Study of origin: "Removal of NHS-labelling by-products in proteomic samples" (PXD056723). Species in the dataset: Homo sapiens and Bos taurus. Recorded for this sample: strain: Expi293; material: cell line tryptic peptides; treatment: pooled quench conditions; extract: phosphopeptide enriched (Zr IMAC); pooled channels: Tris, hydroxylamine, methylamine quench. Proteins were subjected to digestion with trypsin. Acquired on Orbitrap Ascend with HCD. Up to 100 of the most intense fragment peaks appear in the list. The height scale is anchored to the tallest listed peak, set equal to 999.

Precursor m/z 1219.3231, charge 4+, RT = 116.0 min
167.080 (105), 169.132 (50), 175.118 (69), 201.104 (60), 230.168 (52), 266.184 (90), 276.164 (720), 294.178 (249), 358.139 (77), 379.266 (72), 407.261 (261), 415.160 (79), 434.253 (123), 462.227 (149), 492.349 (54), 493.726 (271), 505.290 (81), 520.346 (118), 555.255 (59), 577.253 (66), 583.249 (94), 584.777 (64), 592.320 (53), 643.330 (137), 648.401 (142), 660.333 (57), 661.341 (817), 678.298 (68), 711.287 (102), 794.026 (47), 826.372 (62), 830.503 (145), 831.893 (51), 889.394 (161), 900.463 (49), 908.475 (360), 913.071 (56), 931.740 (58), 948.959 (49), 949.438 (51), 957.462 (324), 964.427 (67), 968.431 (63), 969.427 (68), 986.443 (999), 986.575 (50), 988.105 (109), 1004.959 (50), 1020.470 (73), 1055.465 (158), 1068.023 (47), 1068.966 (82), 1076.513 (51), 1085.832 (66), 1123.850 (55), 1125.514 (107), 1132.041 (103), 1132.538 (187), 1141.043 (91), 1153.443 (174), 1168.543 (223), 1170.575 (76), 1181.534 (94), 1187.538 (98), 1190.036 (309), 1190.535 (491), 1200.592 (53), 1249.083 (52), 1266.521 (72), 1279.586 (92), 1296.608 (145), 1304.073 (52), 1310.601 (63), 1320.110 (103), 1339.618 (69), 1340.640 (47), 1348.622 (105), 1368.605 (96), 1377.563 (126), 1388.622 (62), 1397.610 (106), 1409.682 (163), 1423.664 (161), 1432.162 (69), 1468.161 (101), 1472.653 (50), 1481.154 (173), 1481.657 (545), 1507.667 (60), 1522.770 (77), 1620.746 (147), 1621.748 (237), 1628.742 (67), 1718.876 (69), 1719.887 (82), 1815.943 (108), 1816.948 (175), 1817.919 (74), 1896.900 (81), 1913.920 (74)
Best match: [TMTpro]-EASSSACDLPREVWLLETPQADDFWCEGEPYPGPK[TMTpro]VFP (60%)
Matched peaks:
| m/z | ion |
|---|---|
| 434.253 | b1 |
| 505.290 | b2 |
| 592.320 | b3 |
| 1055.465 | b8 |
| 1168.543 | b9 |
| 1409.682 | b23²⁺ |
| 661.341 | b4-H2O |